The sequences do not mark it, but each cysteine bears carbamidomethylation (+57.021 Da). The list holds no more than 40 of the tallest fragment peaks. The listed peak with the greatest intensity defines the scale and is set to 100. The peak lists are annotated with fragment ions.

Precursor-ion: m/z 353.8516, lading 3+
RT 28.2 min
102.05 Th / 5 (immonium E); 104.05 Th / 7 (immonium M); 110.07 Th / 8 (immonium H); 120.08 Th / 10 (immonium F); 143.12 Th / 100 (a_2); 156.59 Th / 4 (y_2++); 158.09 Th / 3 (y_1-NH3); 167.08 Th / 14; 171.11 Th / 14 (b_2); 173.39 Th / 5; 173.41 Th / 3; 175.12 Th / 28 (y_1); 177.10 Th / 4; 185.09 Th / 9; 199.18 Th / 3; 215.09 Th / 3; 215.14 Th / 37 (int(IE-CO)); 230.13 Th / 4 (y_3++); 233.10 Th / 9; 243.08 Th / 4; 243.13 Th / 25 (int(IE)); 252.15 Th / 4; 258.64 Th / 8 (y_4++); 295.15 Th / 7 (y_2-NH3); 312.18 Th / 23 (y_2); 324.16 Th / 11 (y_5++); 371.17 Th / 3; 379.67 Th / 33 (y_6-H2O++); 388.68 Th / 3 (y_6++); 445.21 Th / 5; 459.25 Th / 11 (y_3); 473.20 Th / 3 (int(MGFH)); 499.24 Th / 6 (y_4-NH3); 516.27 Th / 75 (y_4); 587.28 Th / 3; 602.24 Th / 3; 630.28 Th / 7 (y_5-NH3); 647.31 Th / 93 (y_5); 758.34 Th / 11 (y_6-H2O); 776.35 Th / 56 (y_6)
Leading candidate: GLIEMGFHR
Chance of being right: 0.99
PTMs: none
Chemical formula: C47H74N14O12S
Calculated mass: 1058.5331 Da
Explained intensity: 89%
Bonds covered: 7 of 8
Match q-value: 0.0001
From protein: Beta-ketoacyl-[acyl-carrier-protein] synthase III (fabH, A0A0D8FRN1)
Residues: 120-128
Protein's organism: Ferrimicrobium acidiphilum
Order taken from the database: G1-L2

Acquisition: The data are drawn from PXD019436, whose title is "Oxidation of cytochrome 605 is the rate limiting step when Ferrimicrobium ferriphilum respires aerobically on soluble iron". Sample origin: Ferrimicrobium acidiphilum DSM 19497. Sample conditions: run type: fraction series; strain: DSM 19497; material: cells; fraction: basic reverse phase fraction 11. Proteins were proteolysed with trypsin. Precursors were fragmented using HCD; instrument: Orbitrap Fusion.